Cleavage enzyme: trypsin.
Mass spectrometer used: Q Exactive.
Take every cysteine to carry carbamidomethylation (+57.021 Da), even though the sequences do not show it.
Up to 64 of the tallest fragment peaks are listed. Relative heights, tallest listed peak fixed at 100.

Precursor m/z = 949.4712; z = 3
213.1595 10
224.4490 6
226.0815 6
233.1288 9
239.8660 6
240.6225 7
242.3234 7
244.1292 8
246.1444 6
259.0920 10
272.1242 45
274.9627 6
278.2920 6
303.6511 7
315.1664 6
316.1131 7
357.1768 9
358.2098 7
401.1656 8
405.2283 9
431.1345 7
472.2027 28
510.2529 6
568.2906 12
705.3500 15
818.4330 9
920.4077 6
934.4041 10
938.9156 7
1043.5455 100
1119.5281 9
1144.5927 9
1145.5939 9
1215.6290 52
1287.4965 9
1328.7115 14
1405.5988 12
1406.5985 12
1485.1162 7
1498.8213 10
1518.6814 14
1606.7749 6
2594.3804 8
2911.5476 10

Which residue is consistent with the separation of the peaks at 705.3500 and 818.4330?
Here the gap is 113.0830, a match for leucine or isoleucine (L/I) with its residue mass of 113.0841.

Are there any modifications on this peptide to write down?
No, nothing to report.

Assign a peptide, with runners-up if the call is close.
  DGVEALGGSFHDYGILATPQLHYMVR - 99%

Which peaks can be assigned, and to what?
405.2283 (y(3)); 568.2906 (y(4)); 705.3500 (y(5)); 818.4330 (y(6)); 1043.5455 (y(8)); 1144.5927 (y(9)); 1215.6290 (y(10)); 1328.7115 (y(11)); 1498.8213 (y(13)); 272.1242 (b(3)); 401.1656 (b(4)); 472.2027 (b(5)); 1405.5988 (b(14)); 1518.6814 (b(15)); 244.1292 (a(3)); 315.1664 (int. LGGS); 357.1768 (int. GVEA); 1145.5939 (y(9)+i); 1406.5985 (b(14)+i)

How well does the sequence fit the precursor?
The expected m/z is 949.4692, making the error +2.1 ppm.